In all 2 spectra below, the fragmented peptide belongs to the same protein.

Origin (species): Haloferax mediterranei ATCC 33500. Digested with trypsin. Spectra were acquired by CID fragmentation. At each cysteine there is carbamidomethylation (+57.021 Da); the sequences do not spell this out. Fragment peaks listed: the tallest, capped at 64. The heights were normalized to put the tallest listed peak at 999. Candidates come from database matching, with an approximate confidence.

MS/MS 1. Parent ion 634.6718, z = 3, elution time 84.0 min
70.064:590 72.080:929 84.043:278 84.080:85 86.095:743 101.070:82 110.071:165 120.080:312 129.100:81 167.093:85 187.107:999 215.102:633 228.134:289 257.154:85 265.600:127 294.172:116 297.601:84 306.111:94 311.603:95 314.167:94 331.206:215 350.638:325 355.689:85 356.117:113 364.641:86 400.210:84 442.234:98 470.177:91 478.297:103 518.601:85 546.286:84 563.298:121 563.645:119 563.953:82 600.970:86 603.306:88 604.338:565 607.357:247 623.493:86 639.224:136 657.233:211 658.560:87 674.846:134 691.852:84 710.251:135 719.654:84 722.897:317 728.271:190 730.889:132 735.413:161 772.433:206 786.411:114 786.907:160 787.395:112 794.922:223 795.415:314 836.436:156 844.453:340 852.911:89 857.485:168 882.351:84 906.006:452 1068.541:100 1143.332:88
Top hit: DVVQLAAHN(+0.98)AFQYIGVR (95%)
Labelled peaks: 187.107 a(2); 72.080 imm. V; 86.095 imm. L/I; 215.102 b(2); 844.453 y(15)++; 120.080 imm. F; 228.134 internal VQ; 84.043 imm. Q-NH3; 607.357 y(5); 794.922 y(14)++; 331.206 y(3); 110.071 imm. H; 735.413 y(6); 786.907 b(14)++ isotope; 730.889 y(13)++; 563.298 y(15)+++; 786.411 b(14)++; 1068.541 y(9); 442.234 b(4); 314.167 b(3); 603.306 y(10)++; 101.070 imm. Q

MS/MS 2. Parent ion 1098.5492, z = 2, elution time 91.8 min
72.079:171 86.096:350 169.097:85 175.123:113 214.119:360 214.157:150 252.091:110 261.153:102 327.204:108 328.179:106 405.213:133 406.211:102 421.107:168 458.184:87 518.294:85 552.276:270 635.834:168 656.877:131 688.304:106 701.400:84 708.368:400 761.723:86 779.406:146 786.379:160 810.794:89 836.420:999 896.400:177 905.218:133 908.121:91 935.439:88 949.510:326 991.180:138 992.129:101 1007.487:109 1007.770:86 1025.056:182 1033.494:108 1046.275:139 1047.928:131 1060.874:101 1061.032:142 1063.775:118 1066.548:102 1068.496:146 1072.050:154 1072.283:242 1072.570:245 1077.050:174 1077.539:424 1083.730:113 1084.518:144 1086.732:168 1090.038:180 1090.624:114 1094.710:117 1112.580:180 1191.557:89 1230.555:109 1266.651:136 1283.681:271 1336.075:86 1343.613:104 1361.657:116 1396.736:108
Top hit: NVIDENDIK(+43.01)YIGAGVFETR (90%)
Labelled peaks: 836.420 y(8); 708.368 y(6); 214.119 b(2); 86.096 imm. L/I; 949.510 y(9); 1283.681 y(11); 552.276 y(4); 1112.580 y(10); 1090.038 precursor-NH3++; 896.400 b(8)-NH3; 72.079 imm. V; 779.406 y(7); 1084.518 b(9); 1266.651 y(11)-NH3; 405.213 y(3); 1230.555 b(10)-NH3; 1396.736 y(12); 327.204 b(3); 935.439 y(16)++

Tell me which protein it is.
Adhesin (znuA, I3R775).

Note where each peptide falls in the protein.
DVVQLAAHNAFQYIGVR (224-240), NVIDENDIKYIGAGVFETR (268-286).

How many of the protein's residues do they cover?
10%, that is 36 of 358 residues.